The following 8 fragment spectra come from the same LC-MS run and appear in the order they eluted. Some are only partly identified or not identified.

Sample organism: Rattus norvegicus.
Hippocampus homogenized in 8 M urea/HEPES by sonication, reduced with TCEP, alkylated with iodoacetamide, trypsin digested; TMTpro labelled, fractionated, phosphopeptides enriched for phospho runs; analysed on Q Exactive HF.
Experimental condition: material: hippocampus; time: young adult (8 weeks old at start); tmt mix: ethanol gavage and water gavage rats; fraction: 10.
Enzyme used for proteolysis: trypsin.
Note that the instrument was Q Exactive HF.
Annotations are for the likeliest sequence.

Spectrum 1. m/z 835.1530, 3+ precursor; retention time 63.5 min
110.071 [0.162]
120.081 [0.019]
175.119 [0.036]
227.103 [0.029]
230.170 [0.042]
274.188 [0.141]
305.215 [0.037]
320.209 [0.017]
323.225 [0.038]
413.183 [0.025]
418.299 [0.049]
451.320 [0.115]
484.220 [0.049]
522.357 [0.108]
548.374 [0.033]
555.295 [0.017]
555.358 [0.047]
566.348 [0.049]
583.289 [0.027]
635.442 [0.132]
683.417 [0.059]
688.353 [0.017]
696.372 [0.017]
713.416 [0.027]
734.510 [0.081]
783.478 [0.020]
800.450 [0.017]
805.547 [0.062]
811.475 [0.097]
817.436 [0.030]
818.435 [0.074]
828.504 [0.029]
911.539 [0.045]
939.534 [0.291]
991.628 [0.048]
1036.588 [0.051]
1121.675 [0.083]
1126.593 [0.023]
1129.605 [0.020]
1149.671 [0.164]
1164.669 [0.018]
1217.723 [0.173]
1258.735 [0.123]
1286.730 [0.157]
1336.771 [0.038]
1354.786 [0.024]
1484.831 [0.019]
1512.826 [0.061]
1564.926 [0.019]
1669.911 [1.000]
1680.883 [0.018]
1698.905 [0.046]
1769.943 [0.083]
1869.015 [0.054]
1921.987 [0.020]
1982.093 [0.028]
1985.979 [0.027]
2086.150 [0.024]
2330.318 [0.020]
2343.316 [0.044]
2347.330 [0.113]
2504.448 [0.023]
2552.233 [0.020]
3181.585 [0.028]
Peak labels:
110.071  imm H
227.103  int. PE
305.215  intact tag
413.183  int. PEW
418.299  b1
451.320  y1
484.220  int. PEWA
522.357  y2
555.358  b2
583.289  int. PEWAV
635.442  y3
683.417  b3
696.372  int. PEWAVL
734.510  y4
783.478  a4
805.547  y5
811.475  b4
911.539  a5
939.534  b5
991.628  y6
1036.588  b6
1121.675  a7
1149.671  b7
1217.723  y8
1258.735  a8
1286.730  b8
1336.771  y9-H2O
1354.786  y9
1484.831  a10
1512.826  b10
1564.926  y11
1680.883  b11-H2O
1698.905  b11
1769.943  b12
1869.015  b13
1982.093  b14
2086.150  y15
Top hit: [+304.2071]-LHQQQPLHPEWAVLAK[+304.2071]
Probability correct: 0.99
Bonds covered: 14 of 15; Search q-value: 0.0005

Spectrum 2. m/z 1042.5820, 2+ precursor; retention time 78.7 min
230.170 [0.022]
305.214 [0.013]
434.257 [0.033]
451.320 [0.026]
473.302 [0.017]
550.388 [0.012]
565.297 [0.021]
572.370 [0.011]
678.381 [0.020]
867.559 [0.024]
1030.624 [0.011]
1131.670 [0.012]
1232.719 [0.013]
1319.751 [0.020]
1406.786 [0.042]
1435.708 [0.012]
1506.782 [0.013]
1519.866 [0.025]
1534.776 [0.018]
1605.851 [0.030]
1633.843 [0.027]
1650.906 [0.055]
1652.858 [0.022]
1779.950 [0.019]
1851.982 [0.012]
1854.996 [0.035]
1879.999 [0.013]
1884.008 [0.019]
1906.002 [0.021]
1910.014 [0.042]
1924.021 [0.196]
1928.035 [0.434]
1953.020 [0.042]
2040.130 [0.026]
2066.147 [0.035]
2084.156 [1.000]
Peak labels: none made
Top hit: unknown

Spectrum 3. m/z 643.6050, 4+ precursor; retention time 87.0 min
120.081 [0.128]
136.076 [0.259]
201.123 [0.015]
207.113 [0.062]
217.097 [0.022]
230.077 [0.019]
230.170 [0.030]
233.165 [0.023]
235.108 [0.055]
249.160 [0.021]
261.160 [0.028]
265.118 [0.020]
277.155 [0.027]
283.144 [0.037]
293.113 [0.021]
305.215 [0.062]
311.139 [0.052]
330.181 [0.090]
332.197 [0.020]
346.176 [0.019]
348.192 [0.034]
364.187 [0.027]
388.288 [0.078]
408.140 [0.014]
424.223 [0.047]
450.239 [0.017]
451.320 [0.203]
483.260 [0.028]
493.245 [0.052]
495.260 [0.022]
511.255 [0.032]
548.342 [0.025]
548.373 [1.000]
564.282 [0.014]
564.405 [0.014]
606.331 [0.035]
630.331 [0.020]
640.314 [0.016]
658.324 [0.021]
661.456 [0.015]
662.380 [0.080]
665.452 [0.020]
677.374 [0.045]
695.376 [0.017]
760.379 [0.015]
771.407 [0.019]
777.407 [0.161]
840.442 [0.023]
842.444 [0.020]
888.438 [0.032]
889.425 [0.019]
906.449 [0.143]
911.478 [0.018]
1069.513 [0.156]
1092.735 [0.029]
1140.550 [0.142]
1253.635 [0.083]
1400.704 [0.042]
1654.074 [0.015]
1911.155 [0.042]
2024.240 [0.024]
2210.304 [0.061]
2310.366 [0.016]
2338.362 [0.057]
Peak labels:
120.081  imm F
136.076  imm Y
201.123  int. SL
207.113  a2
217.097  b2-H2O
230.077  int. ND
233.165  int. FL-CO
235.108  b2
249.160  int. LY-CO
261.160  int. FL
265.118  int. YE-CO
277.155  int. LY
283.144  int. YF-CO
293.113  int. YE
305.215  intact tag
311.139  int. YF
330.181  b3-H2O
332.197  int. FLA
346.176  int. SLY-H2O
348.192  b3
364.187  int. SLY
408.140  int. YED
424.223  int. LYF
451.320  y1
483.260  a4
493.245  b4-H2O
495.260  int. YFLA
511.255  b4
548.373  y2
630.331  a5
640.314  b5-H2O
658.324  b5
661.456  y3
662.380  int. DK[+304.2071]N
771.407  b6
777.407  int. DK[+304.2071]ND
840.442  int. YEDK[+304.2071]
842.444  b7
Top hit: FSLYFLAYEDK[+304.2071]NDIPK[+304.2071]
Probability correct: 0.99
Bonds covered: 9 of 15; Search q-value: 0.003

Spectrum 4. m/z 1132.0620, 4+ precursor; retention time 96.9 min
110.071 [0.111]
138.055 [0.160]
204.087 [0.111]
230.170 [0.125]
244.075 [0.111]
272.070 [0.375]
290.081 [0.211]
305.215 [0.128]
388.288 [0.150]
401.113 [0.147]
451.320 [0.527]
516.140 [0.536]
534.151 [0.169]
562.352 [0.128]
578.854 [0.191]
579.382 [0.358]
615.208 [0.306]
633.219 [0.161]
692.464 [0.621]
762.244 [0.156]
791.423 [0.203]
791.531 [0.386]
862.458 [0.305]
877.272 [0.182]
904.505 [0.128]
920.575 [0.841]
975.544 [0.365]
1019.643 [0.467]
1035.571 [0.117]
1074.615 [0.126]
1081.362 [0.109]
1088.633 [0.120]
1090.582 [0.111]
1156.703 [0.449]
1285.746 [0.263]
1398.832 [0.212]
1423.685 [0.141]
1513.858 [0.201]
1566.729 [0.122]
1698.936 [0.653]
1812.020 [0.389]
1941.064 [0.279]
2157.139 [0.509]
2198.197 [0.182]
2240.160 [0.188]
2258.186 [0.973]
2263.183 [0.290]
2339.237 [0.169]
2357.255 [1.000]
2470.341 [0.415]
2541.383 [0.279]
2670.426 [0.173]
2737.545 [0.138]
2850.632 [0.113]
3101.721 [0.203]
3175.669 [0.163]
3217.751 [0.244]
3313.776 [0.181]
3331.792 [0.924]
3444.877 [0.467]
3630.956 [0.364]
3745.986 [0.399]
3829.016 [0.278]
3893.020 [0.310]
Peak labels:
110.071  imm H
272.070  b2-H2O
290.081  b2
305.215  intact tag
401.113  b3-H2O
451.320  y1
516.140  b4-H2O
534.151  b4
562.352  y2-NH3
578.854  y7²⁺
579.382  y2
615.208  b5-H2O
633.219  b5
692.464  y3
762.244  b6-H2O
791.423  int. NDK[+304.2071]E
791.531  y4
877.272  b7-H2O
920.575  y5
1019.643  y6
1081.362  b8
1156.703  y7
1285.746  y8
1398.832  y9
1513.858  y10
1698.936  y12
1812.020  y13
1941.064  y14
2157.139  y16
2240.160  y17-H2O
2258.186  y17
2339.237  y18-H2O
2357.255  y18
2470.341  y19
2541.383  y20
2670.426  y21
3217.751  y23
3313.776  y24-H2O
3331.792  y24
3444.877  y25
3630.956  y26
3745.986  y27
3829.016  y28-CH4SO
3893.020  y28
Top hit: EC[+57.0215]EDVM[+15.9949]DWINDK[+304.2071]EAIVTSEELGQDLEHVEVLQK[+304.2071]
Probability correct: 0.98
Bonds covered: 27 of 32; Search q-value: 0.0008

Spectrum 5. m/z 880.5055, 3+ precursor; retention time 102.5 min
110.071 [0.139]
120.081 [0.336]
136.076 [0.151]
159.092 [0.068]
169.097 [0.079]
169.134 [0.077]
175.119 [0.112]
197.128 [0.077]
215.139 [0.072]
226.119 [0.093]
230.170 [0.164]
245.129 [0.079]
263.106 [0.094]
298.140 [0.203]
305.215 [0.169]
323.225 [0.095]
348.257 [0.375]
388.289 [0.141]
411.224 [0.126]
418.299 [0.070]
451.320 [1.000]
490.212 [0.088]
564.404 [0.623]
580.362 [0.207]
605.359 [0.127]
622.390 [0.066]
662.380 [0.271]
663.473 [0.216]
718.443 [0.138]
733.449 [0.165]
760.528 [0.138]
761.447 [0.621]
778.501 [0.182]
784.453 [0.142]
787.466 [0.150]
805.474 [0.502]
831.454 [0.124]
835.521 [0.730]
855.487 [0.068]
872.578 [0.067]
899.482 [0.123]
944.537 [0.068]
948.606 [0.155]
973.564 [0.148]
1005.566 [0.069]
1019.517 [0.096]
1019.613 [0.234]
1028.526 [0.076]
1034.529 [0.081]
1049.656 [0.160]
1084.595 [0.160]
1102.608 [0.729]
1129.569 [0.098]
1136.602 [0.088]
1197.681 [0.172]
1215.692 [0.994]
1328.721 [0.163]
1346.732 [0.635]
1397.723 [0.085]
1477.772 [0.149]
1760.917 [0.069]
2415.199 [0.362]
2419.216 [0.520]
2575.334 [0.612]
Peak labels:
169.097  int. PA
197.128  int. LT-H2O
215.139  int. LT
298.140  int. PAE
305.215  intact tag
411.224  int. PAEL
451.320  y1
564.404  y2
605.359  b3
663.473  y3
718.443  b4
778.501  y4
787.466  b5-H2O
805.474  b5
835.521  y5
948.606  y6
973.564  b7
1049.656  y7
1084.595  b8-H2O
1102.608  b8
1197.681  b9-H2O
1215.692  b9
1328.721  b10-H2O
1346.732  b10
1477.772  b11
Top hit: K[+304.2071]GDLSPAELMMLTIGDVIK[+304.2071]
Probability correct: 0.98
Bonds covered: 15 of 18; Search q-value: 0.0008

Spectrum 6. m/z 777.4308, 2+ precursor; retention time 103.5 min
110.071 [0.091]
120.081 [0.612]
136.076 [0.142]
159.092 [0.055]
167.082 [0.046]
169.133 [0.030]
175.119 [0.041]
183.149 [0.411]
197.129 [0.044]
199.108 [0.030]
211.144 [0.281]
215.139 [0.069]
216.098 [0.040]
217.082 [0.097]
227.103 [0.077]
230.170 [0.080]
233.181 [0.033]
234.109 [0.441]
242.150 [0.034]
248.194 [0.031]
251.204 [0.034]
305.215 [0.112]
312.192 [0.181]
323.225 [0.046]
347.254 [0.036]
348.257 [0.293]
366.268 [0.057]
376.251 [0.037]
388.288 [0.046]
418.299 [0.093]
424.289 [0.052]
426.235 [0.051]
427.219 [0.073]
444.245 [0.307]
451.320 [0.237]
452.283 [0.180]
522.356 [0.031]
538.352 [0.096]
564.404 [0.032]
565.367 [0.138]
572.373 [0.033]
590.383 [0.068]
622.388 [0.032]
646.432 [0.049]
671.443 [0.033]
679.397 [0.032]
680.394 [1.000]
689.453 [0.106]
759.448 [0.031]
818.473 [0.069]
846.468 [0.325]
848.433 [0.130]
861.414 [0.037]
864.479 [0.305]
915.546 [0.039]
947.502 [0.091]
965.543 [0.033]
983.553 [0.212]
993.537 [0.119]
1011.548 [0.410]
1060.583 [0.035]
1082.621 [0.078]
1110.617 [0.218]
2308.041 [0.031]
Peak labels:
120.081  imm F
169.133  int. VP-CO
183.149  int. PI-CO
197.129  int. VP
211.144  int. PI
215.139  int. IT
216.098  y2-H2O
217.082  y2-NH3
234.109  y2
305.215  intact tag
312.192  int. PIT
424.289  a1
426.235  y4-H2O
427.219  y4-NH3
444.245  y4
452.283  b1
565.367  b2
680.394  b3
846.468  b5-H2O
864.479  b5
983.553  a6
993.537  b6-H2O
1011.548  b6
1082.621  a7
1110.617  b7
Top hit: [+304.2071]-FLDPSFVPITN
Probability correct: 0.99
Bonds covered: 7 of 10; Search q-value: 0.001

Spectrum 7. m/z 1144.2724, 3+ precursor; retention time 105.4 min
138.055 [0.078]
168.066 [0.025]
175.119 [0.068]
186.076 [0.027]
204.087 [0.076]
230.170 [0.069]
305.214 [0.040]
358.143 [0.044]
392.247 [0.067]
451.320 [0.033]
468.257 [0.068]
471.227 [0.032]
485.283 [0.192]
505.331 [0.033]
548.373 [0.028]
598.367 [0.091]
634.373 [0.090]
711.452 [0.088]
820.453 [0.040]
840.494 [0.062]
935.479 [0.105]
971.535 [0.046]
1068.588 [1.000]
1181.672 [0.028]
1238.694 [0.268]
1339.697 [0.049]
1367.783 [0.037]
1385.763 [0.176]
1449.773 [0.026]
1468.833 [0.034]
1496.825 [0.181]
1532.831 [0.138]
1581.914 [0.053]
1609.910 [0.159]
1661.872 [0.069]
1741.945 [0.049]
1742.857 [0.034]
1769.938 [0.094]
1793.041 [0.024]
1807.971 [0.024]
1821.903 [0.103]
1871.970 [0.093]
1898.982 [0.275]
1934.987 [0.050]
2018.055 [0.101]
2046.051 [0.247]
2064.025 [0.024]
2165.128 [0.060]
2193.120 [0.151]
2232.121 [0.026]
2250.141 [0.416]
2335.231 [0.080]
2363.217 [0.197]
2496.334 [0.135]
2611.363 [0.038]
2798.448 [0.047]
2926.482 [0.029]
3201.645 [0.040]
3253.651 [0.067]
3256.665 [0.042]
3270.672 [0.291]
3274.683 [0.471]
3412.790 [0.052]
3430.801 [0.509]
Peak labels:
175.119  y1
305.214  intact tag
358.143  int. PME
392.247  b1
468.257  y4-NH3
471.227  int. IPME
485.283  y4
505.331  b2
598.367  y5
634.373  b3
711.452  y6
820.453  b4
840.494  y7
935.479  b5
971.535  y8
1068.588  y9
1181.672  y10
1238.694  y11
1367.783  b6
1385.763  y12
1468.833  a7
1496.825  b7
1532.831  y13
1581.914  a8
1609.910  b8
1661.872  y14
1741.945  a9
1769.938  b9
1821.903  y15
1898.982  b10
1934.987  y16
2018.055  a11
2046.051  b11
2064.025  y17
2165.128  a12
2193.120  b12
2232.121  b13-H2O
2250.141  b13
2335.231  a14
2363.217  b14
2496.334  y18
2611.363  y19
2926.482  y21
3430.801  precursor
Top hit: [+304.2071]-SLEWDK[+304.2071]ELC[+57.0215]EFFGIPMEILPNVR
Probability correct: 0.99
Bonds covered: 20 of 22; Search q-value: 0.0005

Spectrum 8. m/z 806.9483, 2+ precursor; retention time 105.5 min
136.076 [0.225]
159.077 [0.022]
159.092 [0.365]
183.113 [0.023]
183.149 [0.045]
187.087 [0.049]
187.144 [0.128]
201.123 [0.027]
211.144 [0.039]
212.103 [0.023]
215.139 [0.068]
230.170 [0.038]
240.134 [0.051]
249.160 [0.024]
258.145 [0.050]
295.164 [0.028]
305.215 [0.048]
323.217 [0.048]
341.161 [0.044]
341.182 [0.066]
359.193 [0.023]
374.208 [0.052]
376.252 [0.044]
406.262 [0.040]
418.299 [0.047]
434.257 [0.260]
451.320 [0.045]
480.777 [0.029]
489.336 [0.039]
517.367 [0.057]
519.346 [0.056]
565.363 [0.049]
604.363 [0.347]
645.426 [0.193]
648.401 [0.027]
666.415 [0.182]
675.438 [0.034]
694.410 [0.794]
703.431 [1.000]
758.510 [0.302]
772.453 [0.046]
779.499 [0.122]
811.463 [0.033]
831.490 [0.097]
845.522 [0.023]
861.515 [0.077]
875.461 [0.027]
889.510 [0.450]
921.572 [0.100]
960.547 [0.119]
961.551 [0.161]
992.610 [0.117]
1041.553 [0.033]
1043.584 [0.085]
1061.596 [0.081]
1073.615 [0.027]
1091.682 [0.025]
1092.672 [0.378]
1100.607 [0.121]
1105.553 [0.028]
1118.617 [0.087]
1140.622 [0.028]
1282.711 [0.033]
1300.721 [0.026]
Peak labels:
136.076  imm Y
159.077  int. TG
159.092  imm W
183.113  int. VT-H2O
187.144  int. TL-CO
201.123  int. VT
215.139  int. TL
240.134  int. TGV-H2O
258.145  int. TGV
295.164  y2
305.215  intact tag
359.193  int. TGVT
376.252  b1
489.336  b2
604.363  b3
675.438  a4
703.431  b4
861.515  a5
889.510  b5
960.547  b6
1043.584  b7-H2O
1061.596  b7
1100.607  b8-H2O
1118.617  b8
1300.721  b10-H2O
Top hit: [+304.2071]-ALDVWATGVTLY
Probability correct: 0.99
Bonds covered: 9 of 11; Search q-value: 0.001